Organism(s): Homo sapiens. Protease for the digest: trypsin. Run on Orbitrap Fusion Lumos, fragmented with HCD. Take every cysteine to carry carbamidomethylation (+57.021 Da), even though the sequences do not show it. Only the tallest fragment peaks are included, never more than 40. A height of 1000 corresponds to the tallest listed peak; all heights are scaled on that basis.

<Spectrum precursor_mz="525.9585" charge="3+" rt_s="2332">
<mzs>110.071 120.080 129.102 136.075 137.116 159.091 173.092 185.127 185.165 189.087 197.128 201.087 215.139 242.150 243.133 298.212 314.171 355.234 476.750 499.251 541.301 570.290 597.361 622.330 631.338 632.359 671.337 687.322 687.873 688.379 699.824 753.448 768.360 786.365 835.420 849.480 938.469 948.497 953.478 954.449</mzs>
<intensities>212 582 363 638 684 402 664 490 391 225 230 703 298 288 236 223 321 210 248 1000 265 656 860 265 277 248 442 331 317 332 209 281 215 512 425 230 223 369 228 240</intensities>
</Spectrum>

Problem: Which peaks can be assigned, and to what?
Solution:
* 185.13 = y1
* 314.17 = y2
* 499.25 = y4
* 570.29 = y5
* 671.34 = y6
* 786.37 = y7
* 768.36 = y7-18
* 355.23 = int. LQI
* 159.09 = imm. W

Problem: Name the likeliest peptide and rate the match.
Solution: IK(+8)LQIWDTAGQER(+10)
Match confidence: 0.98

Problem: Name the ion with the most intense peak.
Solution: For m/z 499.251, the assignment is y4: the last 4 residues (GQER), charge 1+.

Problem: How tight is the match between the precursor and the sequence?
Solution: Using the theoretical m/z of 525.9585, one obtains an error of +0.1 ppm.